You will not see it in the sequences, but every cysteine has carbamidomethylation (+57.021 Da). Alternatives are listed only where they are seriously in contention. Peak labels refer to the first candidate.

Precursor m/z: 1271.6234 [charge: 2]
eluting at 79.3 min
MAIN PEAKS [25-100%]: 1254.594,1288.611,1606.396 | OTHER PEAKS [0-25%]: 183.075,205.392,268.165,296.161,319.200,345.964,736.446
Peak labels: 319.200 y3, 1254.594 y12, 183.075 b2, 296.161 b3, 1288.611 b12, 268.165 a3
Proposed peptide: (fo)-GPLQNLSDHLANPGTNNAFAYATK (30%)
Precursor neutral mass: 2541.232 Da

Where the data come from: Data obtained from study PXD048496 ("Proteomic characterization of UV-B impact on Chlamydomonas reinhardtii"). The origin of the sample is Chlamydomonas reinhardtii. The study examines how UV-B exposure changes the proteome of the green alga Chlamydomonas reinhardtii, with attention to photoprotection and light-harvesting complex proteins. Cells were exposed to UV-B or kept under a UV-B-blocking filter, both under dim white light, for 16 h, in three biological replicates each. Enzymatic digestion was performed using trypsin. The mass spectrometer used for acquisition was Q Exactive HF.